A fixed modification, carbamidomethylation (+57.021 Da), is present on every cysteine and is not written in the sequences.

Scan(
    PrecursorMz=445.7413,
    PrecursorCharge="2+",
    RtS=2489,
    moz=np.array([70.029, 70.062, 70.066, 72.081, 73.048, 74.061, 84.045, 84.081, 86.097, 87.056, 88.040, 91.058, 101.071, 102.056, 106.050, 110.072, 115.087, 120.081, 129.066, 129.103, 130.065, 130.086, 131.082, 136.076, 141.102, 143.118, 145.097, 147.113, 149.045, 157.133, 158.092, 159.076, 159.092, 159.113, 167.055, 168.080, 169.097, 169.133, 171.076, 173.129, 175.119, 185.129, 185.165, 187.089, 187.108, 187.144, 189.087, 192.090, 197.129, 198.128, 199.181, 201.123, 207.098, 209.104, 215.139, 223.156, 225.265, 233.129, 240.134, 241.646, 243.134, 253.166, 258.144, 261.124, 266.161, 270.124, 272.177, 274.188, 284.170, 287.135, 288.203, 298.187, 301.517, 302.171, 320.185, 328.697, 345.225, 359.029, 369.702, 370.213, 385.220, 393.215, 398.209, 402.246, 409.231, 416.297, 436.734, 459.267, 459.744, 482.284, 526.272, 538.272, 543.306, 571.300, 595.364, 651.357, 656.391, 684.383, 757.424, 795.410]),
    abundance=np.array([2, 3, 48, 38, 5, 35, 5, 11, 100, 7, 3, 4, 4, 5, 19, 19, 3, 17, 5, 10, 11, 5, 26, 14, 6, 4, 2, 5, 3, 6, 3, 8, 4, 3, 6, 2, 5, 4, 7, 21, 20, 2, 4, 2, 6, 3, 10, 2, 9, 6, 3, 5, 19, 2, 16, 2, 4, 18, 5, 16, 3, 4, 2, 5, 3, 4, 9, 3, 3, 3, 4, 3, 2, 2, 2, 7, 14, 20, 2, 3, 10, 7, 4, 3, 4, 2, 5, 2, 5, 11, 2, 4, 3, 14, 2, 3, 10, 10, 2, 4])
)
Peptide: LRDWLTS
Probability: 70%
Close rivals: none found
Annotated peaks: 74.061: imm T, 86.097: imm L/I, 88.040: y1-H2O, 106.050: y1, 159.092: imm W, 189.087: y2-H2O, 207.098: y2, 253.166: b2-NH3, 302.171: y3-H2O, 320.185: y3, 385.220: b3, 393.215: b6++, 436.734: precursor-H2O++, 543.306: a4, 571.300: b4, 656.391: a5, 684.383: b5

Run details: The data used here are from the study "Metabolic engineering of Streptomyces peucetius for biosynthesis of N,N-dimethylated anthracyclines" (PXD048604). The sample derives from Streptomyces peucetius subsp. caesius. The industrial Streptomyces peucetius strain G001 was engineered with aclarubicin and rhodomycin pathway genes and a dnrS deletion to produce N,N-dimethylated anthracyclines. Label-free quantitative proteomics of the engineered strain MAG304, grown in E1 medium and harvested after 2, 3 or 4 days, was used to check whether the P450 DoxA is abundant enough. Enzyme: trypsin. Note that the data were acquired on Q Exactive HF with HCD fragmentation.